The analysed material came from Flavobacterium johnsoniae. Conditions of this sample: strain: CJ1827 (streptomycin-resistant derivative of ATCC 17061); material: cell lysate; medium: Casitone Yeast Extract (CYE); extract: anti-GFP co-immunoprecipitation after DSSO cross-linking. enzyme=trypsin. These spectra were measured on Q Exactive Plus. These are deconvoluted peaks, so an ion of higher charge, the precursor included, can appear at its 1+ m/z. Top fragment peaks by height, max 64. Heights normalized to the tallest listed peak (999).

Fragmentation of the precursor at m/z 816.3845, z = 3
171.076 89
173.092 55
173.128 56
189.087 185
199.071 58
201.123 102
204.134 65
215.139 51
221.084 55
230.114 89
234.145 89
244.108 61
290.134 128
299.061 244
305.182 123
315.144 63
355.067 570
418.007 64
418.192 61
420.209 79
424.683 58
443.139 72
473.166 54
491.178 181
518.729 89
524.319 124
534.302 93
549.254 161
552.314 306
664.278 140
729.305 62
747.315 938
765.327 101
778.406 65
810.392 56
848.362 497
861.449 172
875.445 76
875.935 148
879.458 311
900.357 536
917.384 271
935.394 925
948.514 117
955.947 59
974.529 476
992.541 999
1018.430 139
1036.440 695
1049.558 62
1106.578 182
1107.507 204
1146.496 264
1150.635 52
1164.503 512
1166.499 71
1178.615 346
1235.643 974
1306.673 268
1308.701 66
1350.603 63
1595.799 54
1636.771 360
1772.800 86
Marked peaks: -
Top hit: unknown
Observed mass: 2446.132 Da